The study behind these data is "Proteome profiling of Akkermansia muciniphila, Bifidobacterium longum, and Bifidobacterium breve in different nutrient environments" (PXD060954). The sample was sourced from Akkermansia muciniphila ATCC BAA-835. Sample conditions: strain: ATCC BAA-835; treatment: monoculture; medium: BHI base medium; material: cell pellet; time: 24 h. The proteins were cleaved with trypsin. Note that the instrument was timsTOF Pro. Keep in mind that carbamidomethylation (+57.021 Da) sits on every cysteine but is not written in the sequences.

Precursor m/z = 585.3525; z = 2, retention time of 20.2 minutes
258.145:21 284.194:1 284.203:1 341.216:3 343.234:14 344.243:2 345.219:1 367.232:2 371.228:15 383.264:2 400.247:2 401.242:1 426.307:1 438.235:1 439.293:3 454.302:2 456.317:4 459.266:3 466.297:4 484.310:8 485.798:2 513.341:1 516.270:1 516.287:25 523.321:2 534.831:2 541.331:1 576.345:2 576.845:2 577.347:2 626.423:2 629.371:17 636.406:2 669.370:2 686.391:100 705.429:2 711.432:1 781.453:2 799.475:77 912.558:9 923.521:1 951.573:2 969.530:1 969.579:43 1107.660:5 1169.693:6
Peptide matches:
#1 TVGIIGLGNIGR - confident
Elemental formula: C51H92N16O15
Calculated mass: 1168.6928 Da
Protein match: D-3-phosphoglycerate dehydrogenase (Amuc_0705, B2UQ07)
Species: Akkermansia muciniphila
Residues the ladder does not order: I10-R12
Fragment annotation:
| m/z | ion |
|---|---|
| 258.145 | b3 |
| 284.194 | int GII |
| 341.216 | int GIIG |
| 343.234 | a4 |
| 345.219 | y3 |
| 371.228 | b4 |
| 383.264 | int VGII |
| 400.247 | y8(2+) |
| 456.317 | a5 |
| 459.266 | y4 |
| 466.297 | b5-H2O |
| 484.310 | b5 |
| 513.341 | a6 |
| 516.287 | y5 |
| 523.321 | b6-H2O |
| 534.831 | y11(2+) |
| 541.331 | b6 |
| 576.345 | parent-H2O(2+) |
| 576.845 | parent-NH3(2+) |
| 577.347 | parent-NH3(2+)+i |
| 629.371 | y6 |
| 636.406 | b7-H2O |
| 669.370 | y7-NH3 |
| 686.391 | y7 |
| 711.432 | b8 |
| 799.475 | y8 |
| 912.558 | y9 |
| 969.579 | y10 |
| 1169.693 | parent |